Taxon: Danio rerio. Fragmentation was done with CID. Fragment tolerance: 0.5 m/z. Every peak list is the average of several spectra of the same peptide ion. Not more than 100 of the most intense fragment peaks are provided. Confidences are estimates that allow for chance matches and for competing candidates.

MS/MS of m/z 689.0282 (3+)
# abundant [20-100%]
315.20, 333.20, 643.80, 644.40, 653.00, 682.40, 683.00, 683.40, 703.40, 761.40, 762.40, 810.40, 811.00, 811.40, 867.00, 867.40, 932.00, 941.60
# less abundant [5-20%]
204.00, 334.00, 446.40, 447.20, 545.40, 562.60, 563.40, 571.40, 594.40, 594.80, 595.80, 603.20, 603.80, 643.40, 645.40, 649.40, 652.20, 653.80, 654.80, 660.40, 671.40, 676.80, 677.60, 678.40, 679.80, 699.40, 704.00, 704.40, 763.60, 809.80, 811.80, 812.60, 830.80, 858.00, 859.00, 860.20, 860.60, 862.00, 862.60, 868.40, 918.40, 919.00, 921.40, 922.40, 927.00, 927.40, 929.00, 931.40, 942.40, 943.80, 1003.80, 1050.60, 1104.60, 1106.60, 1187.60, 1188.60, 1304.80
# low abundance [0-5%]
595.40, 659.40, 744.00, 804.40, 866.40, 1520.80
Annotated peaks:
m/z 204.00: y2
m/z 315.20: y3-H2O
m/z 333.20: y3
m/z 446.40: y4
m/z 545.40: y5
m/z 594.40: b11-H2O++
m/z 603.20: b11++
m/z 643.40: y6-NH3
m/z 643.80: b12-H2O++
m/z 653.00: b12++
m/z 660.40: y6
m/z 671.40: a7
m/z 683.40: parent-H2O+++
m/z 699.40: b7
m/z 703.40: b13++
m/z 761.40: y7
m/z 762.40: y7 13C
m/z 810.40: b15++
m/z 858.00: b16-H2O++
m/z 860.60: y8
m/z 867.00: b16++
m/z 922.40: b17-H2O++
m/z 927.00: y17++
m/z 931.40: b17++
m/z 941.60: b9
m/z 942.40: b9 13C
m/z 1104.60: b10
m/z 1106.60: y10-H2O
m/z 1187.60: b11-H2O
m/z 1304.80: b12
m/z 1520.80: b14
Candidate peptides:
#1 VISGVQDLEYTVTDVIEGK	0.99
Modifications: none
Molecular formula: C91H149N21O33
Calculated monoisotopic mass: 2064.0627 Da
Bond coverage: 11 of 18
Residues whose order the peaks leave open: V1-I2, S3-D7, L8-E9, G18-K19